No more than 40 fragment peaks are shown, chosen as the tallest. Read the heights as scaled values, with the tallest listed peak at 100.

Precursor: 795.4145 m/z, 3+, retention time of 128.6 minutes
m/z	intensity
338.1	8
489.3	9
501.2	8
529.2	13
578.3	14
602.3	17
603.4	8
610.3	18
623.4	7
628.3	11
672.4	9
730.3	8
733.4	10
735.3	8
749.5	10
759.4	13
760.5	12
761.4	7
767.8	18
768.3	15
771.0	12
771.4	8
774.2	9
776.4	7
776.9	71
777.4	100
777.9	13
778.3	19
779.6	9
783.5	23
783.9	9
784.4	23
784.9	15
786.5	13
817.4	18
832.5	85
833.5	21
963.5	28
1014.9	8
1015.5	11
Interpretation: (+304.21)-ALPFVPM(+15.99)SYQLSQTYYR (prob. 0.99)
Elemental formula: C105[13C]7H167N23[15N]2O30S | Calculated monoisotopic mass: 2383.2207 Da | Taxon: Homo sapiens | Residues the ladder does not order: A1-L2, P3-F4, P6-L11, Y16-R17
Peak labels: 338.1: y2, 501.2: y3, 602.3: y4, 730.3: y5, 817.4: y6, 777.4: y12 2+, 489.3: b2, 733.4: b4, 832.5: b5, 784.4: b11 2+, 1014.9: b15-H2O 2+, 603.4: y4 isotope, 833.5: b5 isotope

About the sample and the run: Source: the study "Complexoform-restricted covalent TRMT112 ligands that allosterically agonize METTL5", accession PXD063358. This one is from Homo sapiens. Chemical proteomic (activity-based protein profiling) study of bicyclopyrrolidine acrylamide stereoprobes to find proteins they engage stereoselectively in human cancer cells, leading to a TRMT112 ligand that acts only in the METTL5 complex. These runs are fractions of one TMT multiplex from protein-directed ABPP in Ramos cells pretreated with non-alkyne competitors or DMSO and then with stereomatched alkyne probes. Digestion enzyme: trypsin. Fragmentation | CID. Fragments were measured at unit resolution, so match them within 0.5 m/z.